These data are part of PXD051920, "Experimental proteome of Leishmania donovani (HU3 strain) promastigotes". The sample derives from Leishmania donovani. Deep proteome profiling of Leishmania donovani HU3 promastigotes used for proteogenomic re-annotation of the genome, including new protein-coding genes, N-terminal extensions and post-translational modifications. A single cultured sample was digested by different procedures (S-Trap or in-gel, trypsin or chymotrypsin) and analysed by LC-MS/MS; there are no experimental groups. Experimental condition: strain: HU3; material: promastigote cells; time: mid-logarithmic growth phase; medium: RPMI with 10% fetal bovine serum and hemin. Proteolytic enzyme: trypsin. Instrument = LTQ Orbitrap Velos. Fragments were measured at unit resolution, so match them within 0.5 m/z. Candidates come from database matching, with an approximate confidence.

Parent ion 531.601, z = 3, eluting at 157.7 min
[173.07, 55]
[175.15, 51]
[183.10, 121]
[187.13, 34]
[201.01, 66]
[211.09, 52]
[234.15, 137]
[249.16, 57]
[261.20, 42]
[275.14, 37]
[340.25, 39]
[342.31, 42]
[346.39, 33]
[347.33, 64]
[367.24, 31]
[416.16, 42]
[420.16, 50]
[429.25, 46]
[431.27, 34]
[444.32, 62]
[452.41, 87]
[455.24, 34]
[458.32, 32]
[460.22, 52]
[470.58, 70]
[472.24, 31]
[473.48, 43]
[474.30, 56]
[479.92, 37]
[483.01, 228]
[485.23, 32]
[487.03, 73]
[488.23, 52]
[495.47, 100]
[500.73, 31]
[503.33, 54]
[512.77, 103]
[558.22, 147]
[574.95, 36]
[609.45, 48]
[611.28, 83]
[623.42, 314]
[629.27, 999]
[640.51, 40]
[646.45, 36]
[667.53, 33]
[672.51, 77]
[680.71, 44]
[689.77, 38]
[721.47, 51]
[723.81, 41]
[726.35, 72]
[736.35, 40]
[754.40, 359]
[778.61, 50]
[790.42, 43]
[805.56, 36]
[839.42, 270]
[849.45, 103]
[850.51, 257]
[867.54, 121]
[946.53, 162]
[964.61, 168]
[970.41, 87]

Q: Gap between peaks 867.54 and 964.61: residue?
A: Observed difference: 97.07. Matching residue: proline (P). Residue mass: 97.05.

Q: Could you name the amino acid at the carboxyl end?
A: That is lysine (K).

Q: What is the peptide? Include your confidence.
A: {"NC[Carbamidomethyl]DPAAPLMLYISK": "very strong, 99%"}

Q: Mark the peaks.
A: [(234.15, "y2"), (275.14, "b2"), (347.33, "y3"), (483.01, "y8 2+"), (558.22, "b5"), (611.28, "b6-H2O"), (623.42, "y5"), (629.27, "b6"), (726.35, "b7"), (754.40, "y6"), (839.42, "b8"), (850.51, "y7-NH3"), (867.54, "y7"), (946.53, "y8-H2O"), (964.61, "y8"), (970.41, "b9")]

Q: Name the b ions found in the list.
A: b2, b5, b6, b7, b8 and b9.

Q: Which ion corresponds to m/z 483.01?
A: The signal at m/z 483.01 corresponds to y8 2+, namely the last 8 residues (PLMLYISK), charge 2+.